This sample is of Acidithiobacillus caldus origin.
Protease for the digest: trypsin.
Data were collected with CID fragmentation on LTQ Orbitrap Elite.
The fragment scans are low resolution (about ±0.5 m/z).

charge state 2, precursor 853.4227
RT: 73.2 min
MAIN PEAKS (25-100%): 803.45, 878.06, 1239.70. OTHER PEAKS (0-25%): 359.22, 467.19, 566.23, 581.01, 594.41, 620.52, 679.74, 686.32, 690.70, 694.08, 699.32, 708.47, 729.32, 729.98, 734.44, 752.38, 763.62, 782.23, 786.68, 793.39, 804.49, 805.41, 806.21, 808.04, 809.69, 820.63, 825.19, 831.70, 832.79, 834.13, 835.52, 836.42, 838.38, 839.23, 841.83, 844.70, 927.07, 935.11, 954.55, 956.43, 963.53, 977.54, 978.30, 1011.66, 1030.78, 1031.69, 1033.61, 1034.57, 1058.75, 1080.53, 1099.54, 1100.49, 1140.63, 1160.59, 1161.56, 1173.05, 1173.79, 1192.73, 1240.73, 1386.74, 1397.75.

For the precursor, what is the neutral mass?
By the relation M = (m/z − 1.00728) × 2, M is 1704.831 Da.

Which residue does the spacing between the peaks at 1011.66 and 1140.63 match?
The interval measures 128.97 and matches glutamate (E), residue mass 129.04.

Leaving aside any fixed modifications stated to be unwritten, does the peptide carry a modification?
No reportable modification.

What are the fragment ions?
467.19 = y4, 566.23 = y5, 620.52 = b11^2+, 734.44 = y7-H2O, 752.38 = y7, 844.70 = precursor-H2O^2+, 954.55 = b8, 1011.66 = b9, 1140.63 = b10, 1239.70 = b11, 1240.73 = b11 isotope, 1386.74 = b12

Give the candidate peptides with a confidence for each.
ALEELERLGEVFADD (prob. 99%)